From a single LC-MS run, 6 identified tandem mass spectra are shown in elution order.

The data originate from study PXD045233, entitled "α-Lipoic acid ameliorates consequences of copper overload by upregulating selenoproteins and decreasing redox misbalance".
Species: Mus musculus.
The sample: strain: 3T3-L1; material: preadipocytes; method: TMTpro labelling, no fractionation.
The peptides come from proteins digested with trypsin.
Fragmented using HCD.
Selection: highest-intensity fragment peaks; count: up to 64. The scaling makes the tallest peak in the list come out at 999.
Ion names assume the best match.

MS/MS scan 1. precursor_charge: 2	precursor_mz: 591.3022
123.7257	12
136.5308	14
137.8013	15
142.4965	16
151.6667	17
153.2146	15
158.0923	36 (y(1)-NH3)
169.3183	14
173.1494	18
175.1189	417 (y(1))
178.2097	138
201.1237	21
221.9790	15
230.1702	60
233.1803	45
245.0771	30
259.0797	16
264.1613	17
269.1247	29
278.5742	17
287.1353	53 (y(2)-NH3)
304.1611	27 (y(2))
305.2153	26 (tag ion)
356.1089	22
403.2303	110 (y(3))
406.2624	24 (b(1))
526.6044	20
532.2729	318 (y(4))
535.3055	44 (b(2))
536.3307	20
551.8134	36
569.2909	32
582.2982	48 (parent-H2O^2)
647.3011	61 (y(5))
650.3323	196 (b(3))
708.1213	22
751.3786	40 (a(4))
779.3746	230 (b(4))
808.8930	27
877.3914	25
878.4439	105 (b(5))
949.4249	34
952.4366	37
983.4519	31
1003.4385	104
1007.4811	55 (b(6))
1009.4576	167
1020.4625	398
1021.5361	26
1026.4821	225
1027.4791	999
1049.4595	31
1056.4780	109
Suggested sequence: [TMTpro]-TEDEVER
How sure: high, 99%
Explained intensity: 38% | Precursor neutral mass: 1180.590 Da | Residues the ladder does not order: none

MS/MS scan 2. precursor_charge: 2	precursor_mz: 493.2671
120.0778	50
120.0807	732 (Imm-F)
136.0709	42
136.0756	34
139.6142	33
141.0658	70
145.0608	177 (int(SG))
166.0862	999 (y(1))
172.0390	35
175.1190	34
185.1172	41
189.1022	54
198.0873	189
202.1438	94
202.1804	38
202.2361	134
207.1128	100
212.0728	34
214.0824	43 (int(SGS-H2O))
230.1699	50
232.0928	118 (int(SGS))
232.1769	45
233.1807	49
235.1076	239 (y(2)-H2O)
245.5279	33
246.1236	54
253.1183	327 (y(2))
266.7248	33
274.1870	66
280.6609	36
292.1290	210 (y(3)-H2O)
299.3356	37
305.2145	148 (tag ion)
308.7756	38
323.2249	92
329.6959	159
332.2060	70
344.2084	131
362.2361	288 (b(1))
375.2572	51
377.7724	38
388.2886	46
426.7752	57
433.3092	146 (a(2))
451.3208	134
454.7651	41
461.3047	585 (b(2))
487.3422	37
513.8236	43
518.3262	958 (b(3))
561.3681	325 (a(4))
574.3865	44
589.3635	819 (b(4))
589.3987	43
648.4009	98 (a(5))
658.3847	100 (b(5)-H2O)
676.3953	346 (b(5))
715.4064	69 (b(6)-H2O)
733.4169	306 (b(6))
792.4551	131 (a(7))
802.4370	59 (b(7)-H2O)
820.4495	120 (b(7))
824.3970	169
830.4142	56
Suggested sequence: [TMTpro]-GVGASGSF
How sure: high, 99%
Explained intensity: 74% | Precursor neutral mass: 984.520 Da | Residues the ladder does not order: none

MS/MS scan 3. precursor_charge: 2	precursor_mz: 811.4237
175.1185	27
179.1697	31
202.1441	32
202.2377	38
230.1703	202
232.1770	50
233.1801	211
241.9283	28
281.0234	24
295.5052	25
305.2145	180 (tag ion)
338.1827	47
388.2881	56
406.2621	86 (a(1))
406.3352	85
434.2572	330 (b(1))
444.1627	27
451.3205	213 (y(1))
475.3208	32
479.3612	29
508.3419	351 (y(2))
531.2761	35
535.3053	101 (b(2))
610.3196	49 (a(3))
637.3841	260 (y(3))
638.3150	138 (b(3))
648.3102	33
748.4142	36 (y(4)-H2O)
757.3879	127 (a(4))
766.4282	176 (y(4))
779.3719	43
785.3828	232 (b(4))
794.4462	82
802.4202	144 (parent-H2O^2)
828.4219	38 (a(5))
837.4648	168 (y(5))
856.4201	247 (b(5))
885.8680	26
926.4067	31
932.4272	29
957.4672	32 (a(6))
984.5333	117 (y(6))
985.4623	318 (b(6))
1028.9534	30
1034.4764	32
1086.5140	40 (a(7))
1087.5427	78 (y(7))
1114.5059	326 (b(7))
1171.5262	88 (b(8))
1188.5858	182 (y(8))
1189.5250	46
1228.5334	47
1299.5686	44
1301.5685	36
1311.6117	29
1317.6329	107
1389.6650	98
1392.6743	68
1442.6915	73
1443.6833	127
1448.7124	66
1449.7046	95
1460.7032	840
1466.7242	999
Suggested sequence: [TMTpro]-ETCFAEEGK[TMTpro]
How sure: high, 99%
Explained intensity: 51% | Protein match: Albumin (ALB, P02768) | Protein's organism: Homo sapiens | Precursor neutral mass: 1620.833 Da | Residues the ladder does not order: none

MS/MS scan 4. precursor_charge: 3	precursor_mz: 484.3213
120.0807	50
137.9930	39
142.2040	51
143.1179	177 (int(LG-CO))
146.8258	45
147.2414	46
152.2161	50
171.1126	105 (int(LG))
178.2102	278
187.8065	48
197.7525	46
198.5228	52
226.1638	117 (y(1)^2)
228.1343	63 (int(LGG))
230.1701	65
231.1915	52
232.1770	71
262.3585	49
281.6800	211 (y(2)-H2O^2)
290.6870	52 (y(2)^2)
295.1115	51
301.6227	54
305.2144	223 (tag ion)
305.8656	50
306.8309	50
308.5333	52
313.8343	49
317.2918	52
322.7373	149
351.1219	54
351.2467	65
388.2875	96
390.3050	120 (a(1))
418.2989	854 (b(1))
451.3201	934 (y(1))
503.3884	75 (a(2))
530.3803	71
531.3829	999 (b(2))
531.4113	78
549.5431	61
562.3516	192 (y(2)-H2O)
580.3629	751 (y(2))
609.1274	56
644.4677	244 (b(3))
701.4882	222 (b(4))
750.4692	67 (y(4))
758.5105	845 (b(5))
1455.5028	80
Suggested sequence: [TMTpro]-LILGGLEK[TMTpro]
How sure: high, 99%
Explained intensity: 76% | Protein match: Microsomal triglyceride transfer protein large subunit (Mttp, O08601) | Protein's organism: Mus musculus | Precursor neutral mass: 1449.942 Da | Residues the ladder does not order: none

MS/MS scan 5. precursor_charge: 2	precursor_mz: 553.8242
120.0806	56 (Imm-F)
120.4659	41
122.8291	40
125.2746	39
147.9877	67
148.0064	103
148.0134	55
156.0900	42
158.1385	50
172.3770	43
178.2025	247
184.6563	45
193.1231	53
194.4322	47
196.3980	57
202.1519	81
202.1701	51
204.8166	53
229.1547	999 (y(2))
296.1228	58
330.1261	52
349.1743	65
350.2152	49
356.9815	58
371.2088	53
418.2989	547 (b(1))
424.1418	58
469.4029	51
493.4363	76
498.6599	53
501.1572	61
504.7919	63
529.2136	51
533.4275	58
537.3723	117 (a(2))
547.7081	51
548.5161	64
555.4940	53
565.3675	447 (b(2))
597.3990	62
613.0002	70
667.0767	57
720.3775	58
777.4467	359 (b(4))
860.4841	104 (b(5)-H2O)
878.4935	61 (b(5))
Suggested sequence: [TMTpro]-LFPDTPL
How sure: fairly high, 90%
Explained intensity: 54% | Protein match: Interleukin enhancer-binding factor 3 (Ilf3, Q9Z1X4) | Protein's organism: Mus musculus | Precursor neutral mass: 1105.634 Da | Residues the ladder does not order: P3-D4, P6-L7

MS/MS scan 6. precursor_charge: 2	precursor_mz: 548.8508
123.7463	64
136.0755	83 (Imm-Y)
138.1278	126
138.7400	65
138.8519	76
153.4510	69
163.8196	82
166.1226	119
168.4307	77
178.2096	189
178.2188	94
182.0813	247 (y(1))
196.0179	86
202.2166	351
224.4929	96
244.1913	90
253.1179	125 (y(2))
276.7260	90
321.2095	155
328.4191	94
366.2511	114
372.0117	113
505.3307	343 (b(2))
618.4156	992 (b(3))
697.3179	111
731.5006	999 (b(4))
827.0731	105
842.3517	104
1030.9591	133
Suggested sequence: [TMTpro]-SLLLLAY
How sure: high, 98%
Explained intensity: 52% | Protein match: Clathrin interactor 1 (Clint1, Q99KN9) | Protein's organism: Mus musculus | Precursor neutral mass: 1095.687 Da | Residues the ladder does not order: S1-L2